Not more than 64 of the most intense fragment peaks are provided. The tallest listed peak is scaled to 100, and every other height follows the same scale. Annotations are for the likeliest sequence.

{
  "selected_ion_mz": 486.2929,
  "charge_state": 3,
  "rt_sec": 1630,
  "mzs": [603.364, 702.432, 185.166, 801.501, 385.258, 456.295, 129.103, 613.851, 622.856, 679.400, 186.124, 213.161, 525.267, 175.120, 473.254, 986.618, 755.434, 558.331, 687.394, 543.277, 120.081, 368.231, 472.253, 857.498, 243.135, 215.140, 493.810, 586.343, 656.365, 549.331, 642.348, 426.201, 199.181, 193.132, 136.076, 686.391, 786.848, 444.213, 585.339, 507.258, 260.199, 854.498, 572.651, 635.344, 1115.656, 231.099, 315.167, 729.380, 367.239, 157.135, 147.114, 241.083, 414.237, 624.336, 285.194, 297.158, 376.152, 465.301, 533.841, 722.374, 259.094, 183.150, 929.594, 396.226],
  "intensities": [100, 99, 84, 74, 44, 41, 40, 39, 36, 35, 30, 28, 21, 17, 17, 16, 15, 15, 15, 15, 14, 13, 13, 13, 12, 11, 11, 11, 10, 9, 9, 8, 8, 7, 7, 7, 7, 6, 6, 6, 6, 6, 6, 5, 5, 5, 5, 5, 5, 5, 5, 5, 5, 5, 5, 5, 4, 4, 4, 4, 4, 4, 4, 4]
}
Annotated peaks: 175.120 [y1 +R]; 385.258 [y3 +PL]; 193.132 [y3(2+)]; 456.295 [y4 +A]; 603.364 [y5 +F]; 702.432 [y6 +V]; 801.501 [y7 +V]; 929.594 [y8 +K]; 465.301 [y8(2+)]; 986.618 [y9 +G]; 493.810 [y9(2+)]; 1115.656 [y10 +E]; 558.331 [y10(2+)]; 622.856 [y11(2+) +E]; 679.400 [y12(2+) +L]; 213.161 [b2 +VL]; 656.365 [b6]; 755.434 [b7 +V]; 854.498 [b8 +V]; 585.339 [b11(2+) +FAP]; 368.231 [y3-NH3]; 586.343 [y5-NH3]; 549.331 [y10-H2O(2+)]; 613.851 [y11-H2O(2+)]; 185.166 [a2]; 186.124 [internal-GK]; 215.140 [internal-LE-CO]; 231.099 [internal-EE-CO]; 241.083 [internal-EE-H2O]; 243.135 [internal-LE]; 259.094 [internal-EE]; 285.194 [internal-GKV]; 297.158 [internal-EGK-H2O]; 315.167 [internal-EGK]; 414.237 [internal-EGKV]; 444.213 [internal-EEGK]; 120.081 [immonium F]
Hits:
1) VLEEGKVVFAPLR 99%
Monoisotopic mass: 1455.8449 Da
Precursor mass error: +8.2 ppm
Matched intensity: 77%
Species: Nitratidesulfovibrio vulgaris
Order taken from the database: none

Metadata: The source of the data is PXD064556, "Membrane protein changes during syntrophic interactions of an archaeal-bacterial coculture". Organisms in this study: Nitratidesulfovibrio vulgaris str. Hildenborough and Methanococcus maripaludis S2. enzyme=trypsin. The peptide ions were fragmented by HCD; the mass spectrometer was Orbitrap Exploris 480.